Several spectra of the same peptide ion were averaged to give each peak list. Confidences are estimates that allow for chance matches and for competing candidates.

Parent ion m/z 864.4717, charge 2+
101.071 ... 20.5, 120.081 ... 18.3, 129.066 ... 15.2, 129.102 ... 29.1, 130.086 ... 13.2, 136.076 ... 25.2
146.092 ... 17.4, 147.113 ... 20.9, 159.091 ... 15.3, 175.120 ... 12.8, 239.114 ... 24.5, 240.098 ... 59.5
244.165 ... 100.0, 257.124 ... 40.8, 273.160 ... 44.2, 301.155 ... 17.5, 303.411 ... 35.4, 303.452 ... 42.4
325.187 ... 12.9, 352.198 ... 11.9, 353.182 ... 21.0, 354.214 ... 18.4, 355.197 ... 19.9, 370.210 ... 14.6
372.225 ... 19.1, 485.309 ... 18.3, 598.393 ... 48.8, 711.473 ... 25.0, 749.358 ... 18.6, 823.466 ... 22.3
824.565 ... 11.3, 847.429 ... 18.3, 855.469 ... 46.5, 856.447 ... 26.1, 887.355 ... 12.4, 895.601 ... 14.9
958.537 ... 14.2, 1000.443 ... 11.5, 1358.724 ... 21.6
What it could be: {"QQLSNDM[Oxidation]ALILLQPK": 0.99}
Bonds covered: 10 of 14; Organism: Escherichia coli
Marked peaks: 244.165 y2; 240.098 b2-NH3; 598.393 y5; 855.469 p-H2O^2; 257.124 b2; 129.102 y1-H2O; 711.473 y6; 239.114 b2-H2O; 1358.724 y12; 353.182 b3-NH3; 147.113 y1; 101.071 a1; 355.197 y3-NH3; 372.225 y3; 354.214 y3-H2O; 485.309 y4; 895.601 y8; 370.210 b3; 130.086 y1-NH3; 887.355 b8-NH3; 352.198 b3-H2O; 1000.443 b9-NH3; 824.565 y7

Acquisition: Organism(s): Escherichia coli. Fragmentation method: HCD.